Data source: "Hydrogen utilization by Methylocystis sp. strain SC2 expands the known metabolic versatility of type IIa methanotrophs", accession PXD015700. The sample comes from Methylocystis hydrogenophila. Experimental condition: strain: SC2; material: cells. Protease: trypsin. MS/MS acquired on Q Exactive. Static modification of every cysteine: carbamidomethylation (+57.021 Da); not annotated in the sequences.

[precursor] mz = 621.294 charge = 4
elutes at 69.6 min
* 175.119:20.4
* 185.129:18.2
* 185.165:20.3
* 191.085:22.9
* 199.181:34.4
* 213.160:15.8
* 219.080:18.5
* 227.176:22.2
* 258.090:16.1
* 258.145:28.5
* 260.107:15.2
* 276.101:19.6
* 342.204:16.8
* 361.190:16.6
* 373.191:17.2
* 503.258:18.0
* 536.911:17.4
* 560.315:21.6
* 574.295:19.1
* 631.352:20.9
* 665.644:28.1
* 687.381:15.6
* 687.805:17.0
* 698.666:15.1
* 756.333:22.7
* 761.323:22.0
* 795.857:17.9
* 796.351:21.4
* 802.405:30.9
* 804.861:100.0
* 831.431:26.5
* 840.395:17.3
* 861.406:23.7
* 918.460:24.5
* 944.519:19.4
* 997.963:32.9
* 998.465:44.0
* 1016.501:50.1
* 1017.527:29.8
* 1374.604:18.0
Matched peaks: y1 +R = 175.12 | y8 = 840.40 | y13 = 1374.60 | y13 2+ = 687.81 | y14 2+ +H = 756.33 | y15 2+ +P = 804.86 | y15 3+ = 536.91 | y16 2+ +L = 861.41 | y18 2+ +CL = 997.96 | y18 3+ = 665.64 | y19 3+ +V = 698.67 | b2 +MS = 219.08 | b3 +G = 276.10 | y15-H2O 2+ = 795.86 | y15-NH3 2+ = 796.35 | b3-H2O = 258.09 | b11-H2O 2+ = 574.30 | a2 = 191.09 | int(LV-CO) = 185.17 | int(LL-CO) = 199.18 | int(LV) = 213.16 | int(LL) = 227.18 | int(SGL) = 258.15 | int(VC) = 260.11 | int(LVC) = 373.19 | y18 2+ iso1 = 998.47
Putative peptide: MSGLVCLLPHGYEGQGPEHSSAR, 0.90
Modifications: only the fixed ones
Matched intensity: 66%
Precursor neutral mass: 2481.147 Da
Order taken from the database: M1-S2, C6-L7, G11-Q15, G16-A22